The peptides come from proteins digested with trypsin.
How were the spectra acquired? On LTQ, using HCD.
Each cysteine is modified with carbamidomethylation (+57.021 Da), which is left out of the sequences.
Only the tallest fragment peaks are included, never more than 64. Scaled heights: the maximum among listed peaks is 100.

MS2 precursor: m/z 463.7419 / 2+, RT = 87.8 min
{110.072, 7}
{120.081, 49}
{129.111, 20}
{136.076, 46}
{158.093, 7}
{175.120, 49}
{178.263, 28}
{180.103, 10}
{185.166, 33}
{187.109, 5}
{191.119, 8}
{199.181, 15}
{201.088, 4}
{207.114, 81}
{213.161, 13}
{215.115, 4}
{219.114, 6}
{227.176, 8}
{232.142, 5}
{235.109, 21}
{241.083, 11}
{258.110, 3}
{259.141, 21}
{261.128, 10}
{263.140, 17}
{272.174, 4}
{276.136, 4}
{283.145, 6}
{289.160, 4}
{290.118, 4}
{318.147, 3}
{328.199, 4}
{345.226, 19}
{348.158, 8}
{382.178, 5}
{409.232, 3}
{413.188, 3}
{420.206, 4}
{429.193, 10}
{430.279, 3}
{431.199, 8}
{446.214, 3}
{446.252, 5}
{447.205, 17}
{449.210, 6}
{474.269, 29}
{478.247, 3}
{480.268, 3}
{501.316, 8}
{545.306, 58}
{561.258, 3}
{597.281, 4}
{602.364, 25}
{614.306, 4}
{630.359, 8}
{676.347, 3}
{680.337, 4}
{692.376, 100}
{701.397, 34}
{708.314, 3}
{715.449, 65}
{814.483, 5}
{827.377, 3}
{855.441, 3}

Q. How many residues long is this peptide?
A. 8 residues.

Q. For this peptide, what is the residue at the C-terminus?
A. Arginine, i.e. R.

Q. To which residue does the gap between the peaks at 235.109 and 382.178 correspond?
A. The residue mass of phenylalanine (F) is 147.068, which matches the gap of 147.069.

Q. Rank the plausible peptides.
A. AYFAELGR (0.99)

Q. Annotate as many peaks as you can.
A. imm(F) at 120.081 | imm(Y) at 136.076 | y1-NH3 at 158.093 | y1 at 175.120 | FA-CO internal at 191.119 | AE internal at 201.088 | a2 at 207.114 | y2-NH3 at 215.115 | FA internal at 219.114 | y2 at 232.142 | b2 at 235.109 | y3-NH3 at 328.199 | y3 at 345.226 | FAE internal at 348.158 | b3 at 382.178 | y4 at 474.269 | y5 at 545.306 | y6 at 692.376 | y7 at 855.441

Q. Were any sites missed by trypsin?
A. None present.